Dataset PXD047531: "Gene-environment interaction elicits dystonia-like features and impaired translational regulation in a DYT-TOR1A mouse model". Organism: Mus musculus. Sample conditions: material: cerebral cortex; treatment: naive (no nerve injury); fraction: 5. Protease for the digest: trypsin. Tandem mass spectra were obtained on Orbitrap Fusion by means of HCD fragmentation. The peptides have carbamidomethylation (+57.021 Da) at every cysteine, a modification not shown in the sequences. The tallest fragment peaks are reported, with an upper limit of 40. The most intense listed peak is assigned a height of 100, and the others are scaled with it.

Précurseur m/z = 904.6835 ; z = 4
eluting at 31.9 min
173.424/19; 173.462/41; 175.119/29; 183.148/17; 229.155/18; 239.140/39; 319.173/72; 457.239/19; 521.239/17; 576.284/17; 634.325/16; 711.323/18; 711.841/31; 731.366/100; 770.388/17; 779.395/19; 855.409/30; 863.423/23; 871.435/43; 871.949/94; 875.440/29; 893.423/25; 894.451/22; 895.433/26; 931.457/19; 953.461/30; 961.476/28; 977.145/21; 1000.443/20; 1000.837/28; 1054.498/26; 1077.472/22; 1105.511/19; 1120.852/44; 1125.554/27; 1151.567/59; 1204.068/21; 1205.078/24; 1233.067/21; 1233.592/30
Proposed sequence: (ac)-LTEACAHLRDPDCLLVATDRDPWHPLSDGSR (confidence 0.35); alternatively another sequence or form (confidence 0.65)
Peak annotations: [(175.119, "y1"), (229.155, "a2"), (239.140, "b2-H2O"), (319.173, "y3"), (521.239, "y5"), (576.284, "y10++"), (634.325, "y6"), (711.323, "b12++"), (711.841, "y12++"), (731.366, "y7"), (855.409, "y15++"), (893.423, "y23+++"), (895.433, "b15-H2O++"), (961.476, "y17++"), (1054.498, "y9"), (1151.567, "y10"), (1204.068, "y21++"), (1233.067, "b21++")]